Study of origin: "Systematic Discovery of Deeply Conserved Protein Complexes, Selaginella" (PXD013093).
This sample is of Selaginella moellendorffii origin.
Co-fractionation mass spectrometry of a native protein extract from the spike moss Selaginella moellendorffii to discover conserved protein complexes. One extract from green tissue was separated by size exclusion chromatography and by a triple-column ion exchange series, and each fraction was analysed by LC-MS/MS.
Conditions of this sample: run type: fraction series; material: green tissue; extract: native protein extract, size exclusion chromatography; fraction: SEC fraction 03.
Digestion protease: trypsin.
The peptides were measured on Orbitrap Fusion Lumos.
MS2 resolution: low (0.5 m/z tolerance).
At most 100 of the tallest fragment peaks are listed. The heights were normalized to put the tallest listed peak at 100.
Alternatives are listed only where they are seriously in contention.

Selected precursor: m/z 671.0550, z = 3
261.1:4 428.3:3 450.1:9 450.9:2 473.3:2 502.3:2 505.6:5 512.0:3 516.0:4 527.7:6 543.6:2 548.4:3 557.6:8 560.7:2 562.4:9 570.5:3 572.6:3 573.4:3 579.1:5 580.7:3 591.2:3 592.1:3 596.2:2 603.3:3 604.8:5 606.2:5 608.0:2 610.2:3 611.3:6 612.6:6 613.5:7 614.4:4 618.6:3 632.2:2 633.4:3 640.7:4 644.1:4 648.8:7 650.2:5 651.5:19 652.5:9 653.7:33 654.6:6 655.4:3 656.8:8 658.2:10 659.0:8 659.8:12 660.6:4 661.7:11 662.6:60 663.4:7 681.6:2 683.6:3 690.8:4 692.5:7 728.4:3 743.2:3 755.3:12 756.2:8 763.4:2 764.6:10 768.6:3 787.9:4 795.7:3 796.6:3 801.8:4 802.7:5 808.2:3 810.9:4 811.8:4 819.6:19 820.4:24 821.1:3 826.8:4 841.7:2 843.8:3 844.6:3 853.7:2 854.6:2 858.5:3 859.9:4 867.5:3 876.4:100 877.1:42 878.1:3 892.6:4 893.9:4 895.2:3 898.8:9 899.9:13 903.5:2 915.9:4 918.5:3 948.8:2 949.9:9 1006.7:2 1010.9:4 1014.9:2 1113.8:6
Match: LFLEERPEVPSLLVLEK (prob. 95%)
Modified residues: none; Precursor error: +1.5 ppm; Cleavages seen: 5 of 16; Measured neutral mass: 2010.143 Da
Explained peaks:
898.8	y8
450.1	y8^2
755.3	y13^2
819.6	y14^2
876.4	y15^2
949.9	y16^2
261.1	b2
557.6	b9^2